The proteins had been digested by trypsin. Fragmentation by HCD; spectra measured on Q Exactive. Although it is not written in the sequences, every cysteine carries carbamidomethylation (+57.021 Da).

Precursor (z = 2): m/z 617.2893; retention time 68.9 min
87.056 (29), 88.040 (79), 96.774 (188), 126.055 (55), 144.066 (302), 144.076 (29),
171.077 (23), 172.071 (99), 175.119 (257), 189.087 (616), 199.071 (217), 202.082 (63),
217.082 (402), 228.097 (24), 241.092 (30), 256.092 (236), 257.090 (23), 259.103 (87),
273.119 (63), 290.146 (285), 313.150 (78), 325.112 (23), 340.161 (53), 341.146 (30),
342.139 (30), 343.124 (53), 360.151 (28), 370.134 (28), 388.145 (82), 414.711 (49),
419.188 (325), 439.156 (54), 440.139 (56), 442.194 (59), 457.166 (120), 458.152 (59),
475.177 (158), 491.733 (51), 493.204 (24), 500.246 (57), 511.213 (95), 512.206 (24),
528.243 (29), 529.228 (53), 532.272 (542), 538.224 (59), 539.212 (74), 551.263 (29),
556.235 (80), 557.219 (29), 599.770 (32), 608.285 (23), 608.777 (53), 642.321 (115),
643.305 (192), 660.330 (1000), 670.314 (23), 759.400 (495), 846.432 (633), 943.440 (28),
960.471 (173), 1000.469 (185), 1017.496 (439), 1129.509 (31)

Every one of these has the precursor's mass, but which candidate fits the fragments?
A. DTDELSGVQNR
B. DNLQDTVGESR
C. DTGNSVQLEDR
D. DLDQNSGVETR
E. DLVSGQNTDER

C fits best. Matched b and y ions: 4 for A, 1 for B, 12 for C, 1 for D and 2 for E.

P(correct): 0.99
Interpreted peaks:
175.119,y1 +R
290.146,y2 +D
419.188,y3 +E
532.272,y4 +L
660.330,y5 +Q
759.400,y6 +V
846.432,y7 +S
960.471,y8 +N
1017.496,y9 +G
217.082,b2 +DT
388.145,b4 +GN
475.177,b5 +S
273.119,y2-NH3
642.321,y5-H2O
643.305,y5-NH3
414.711,y7-H2O²⁺
943.440,y8-NH3
1000.469,y9-NH3
500.246,y9-H2O²⁺
551.263,y10-NH3²⁺
199.071,b2-H2O
256.092,b3-H2O
370.134,b4-H2O
457.166,b5-H2O
458.152,b5-NH3
556.235,b6-H2O
557.219,b6-NH3
88.040,a1
189.087,a2
360.151,a4
608.285,p-H2O²⁺
608.777,p-NH3²⁺
144.076,internal GN-CO
172.071,internal GN
202.082,internal NS
241.092,internal GNS-H2O
259.103,internal GNS
87.056,immonium N